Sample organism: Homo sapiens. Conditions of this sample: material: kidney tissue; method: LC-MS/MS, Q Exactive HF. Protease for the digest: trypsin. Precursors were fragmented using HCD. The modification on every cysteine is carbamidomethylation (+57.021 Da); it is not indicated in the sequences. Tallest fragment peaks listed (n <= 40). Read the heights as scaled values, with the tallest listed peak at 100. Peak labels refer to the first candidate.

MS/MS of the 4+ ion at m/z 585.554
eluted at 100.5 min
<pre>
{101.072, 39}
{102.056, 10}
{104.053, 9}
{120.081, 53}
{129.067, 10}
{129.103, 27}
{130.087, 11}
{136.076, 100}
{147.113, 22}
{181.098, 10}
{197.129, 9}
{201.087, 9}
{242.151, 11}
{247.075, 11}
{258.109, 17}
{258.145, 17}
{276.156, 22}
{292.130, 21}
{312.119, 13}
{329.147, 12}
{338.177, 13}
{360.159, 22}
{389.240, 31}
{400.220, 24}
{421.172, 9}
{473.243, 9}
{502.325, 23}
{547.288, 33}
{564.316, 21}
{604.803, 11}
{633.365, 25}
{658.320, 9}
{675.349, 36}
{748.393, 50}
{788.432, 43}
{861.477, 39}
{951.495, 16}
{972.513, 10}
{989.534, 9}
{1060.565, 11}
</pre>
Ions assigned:
immonium Q 101.072
immonium E 102.056
immonium M 104.053
immonium F 120.081
y1-H2O 129.103
y1-NH3 130.087
immonium Y 136.076
y1 147.113
internal-AE 201.087
internal-QL 242.151
internal-DM 247.075
internal-QE 258.109
y2-H2O 258.145
y2 276.156
internal-YQ 292.130
internal-QEA 329.147
b6²⁺ 338.177
internal-LDM 360.159
y3 389.240
b4 400.220
internal-YQE 421.172
internal-LDML 473.243
y4 502.325
b5 547.288
b10²⁺ 604.803
y5 633.365
b6-NH3 658.320
b6 675.349
y6 748.393
b7 788.432
y7 861.477
b8 951.495
y8-NH3 972.513
y8 989.534
y9 1060.565
Candidate peptides: {"KAEAFQLYQEAAQLDMLLEK": "99%"}
Chemical formula: C105H167N25O33S
Calculated mass: 2338.1879 Da
Explained intensity: 93%
Species: Homo sapiens
Residues whose order the peaks leave open: K1-A4, Q9-E10